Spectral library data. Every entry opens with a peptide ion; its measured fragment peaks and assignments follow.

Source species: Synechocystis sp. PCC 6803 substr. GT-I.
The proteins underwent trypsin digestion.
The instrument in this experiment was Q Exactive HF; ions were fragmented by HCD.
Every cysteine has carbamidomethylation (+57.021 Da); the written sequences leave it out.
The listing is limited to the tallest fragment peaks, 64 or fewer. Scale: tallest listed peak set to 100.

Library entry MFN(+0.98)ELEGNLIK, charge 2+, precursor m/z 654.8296
104.053  33 <immonium M>
110.072  5
120.081  28 <immonium F>
129.102  3 <y1-H2O>
130.086  5 <y1-NH3>
132.081  4
136.076  4
147.113  8 <y1>
171.113  3
175.119  2
183.149  4
199.108  4
206.100  27
211.144  4
211.387  5
217.082  8 <internal-N(+0.98)E-CO>
227.102  5
245.077  8 <internal-N(+0.98)E>
251.121  100 <a2>
253.117  4
260.197  5 <y2>
263.103  4 <internal-FN(+0.98)>
279.116  14 <b2>
285.156  3 <internal-GNL>
298.103  4
326.171  13
341.146  4
358.161  3 <internal-N(+0.98)EL>
364.150  3
369.141  12
373.280  3 <y3>
392.145  5 <internal-FN(+0.98)E>
407.193  6
414.198  3 <internal-LEGN>
440.215  3
445.244  3
468.209  3
510.257  3
523.186  2 <b4>
527.283  2
532.798  3
544.346  14 <y5>
589.309  3 <y10(2+)>
641.240  3
645.283  3
658.269  2
668.361  3
673.388  14 <y6>
700.356  5
717.894  3
749.892  6
752.405  6
754.322  5
771.352  6
786.472  27 <y7>
851.471  3
915.514  8 <y8>
940.464  3
983.562  3
1013.523  4 <y9-NH3>
1030.542  61 <y9>
1047.560  2
1099.587  2
1177.608  11 <y10>
Match probability: 99%